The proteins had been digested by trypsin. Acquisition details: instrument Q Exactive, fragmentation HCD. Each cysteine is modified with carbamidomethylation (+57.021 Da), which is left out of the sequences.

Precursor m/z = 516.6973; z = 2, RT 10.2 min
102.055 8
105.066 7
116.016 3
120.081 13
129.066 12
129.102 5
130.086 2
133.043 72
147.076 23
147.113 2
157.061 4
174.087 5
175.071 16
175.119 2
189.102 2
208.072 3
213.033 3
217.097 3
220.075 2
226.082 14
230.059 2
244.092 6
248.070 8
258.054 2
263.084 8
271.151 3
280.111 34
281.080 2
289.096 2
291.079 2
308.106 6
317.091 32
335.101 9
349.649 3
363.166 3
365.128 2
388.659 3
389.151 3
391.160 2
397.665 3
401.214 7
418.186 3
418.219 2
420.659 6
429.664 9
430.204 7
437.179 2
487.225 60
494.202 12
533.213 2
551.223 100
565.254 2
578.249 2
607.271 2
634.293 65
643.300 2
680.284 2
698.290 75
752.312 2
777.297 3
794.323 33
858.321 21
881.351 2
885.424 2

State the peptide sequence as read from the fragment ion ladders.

The precursor ion (m/z 516.6973, charge 2+) has a neutral mass of 1031.380 Da.

y-ion series, C-terminus onward, starting at 19.018 (water plus a proton):
y2 281.080: +262.062 = tentatively D + M(+15.99), or M + M, order unknown
y3 437.179: +156.099 = R
y4 494.202: +57.023 = G
y5 551.223: +57.021 = G
y6 698.290: +147.067 = F
y7 858.321: +160.031 = C(+57.02)
The whole peptide (MH+) lies 174.07 above the last y ion, matching possibly S + S

b ions, from the N-terminus, starting at a proton (1.007):
b2 175.071: +174.064 = possibly S + S
b3 335.101: +160.030 = C(+57.02)
b? 752.312: +417.211 = a gap, not read here
Subtracting water and the last b ion from MH+: 262.06 = tentatively D + M(+15.99), or M + M, order unknown

Result: {174.064}CFGGR{262.062}, incomplete where a mass is shown.

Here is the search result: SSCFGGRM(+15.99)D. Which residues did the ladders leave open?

174.064 Da is SS, whose residues add up to 174.064.
262.062 Da is M(+15.99)D, whose residues add up to 262.062.
The peptide's calculated mass is 1031.380 Da.

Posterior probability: 99%
Fragment annotation: 281.080 y2, 437.179 y3, 494.202 y4, 551.223 y5, 698.290 y6, 349.649 y6^2+, 858.321 y7, 429.664 y7^2+, 175.071 b2, 335.101 b3, 752.312 b7, 430.204 y4-CH4SO, 487.225 y5-CH4SO, 533.213 y5-H2O, 634.293 y6-CH4SO, 680.284 y6-H2O, 794.323 y7-CH4SO, 397.665 y7-CH4SO^2+, 420.659 y7-H2O^2+, 881.351 y8-CH4SO, 157.061 b2-H2O, 317.091 b3-H2O, 147.076 a2, 220.075 internal-SC-CO, 230.059 internal-SC-H2O, 248.070 internal-SC, 271.151 internal-GGR, 280.111 internal-CF-CO, 308.106 internal-CF, 365.128 internal-CFG, 418.186 internal-GGRM(+15.99), 418.219 internal-FGGR, 120.081 F immonium, 133.043 C(cam) immonium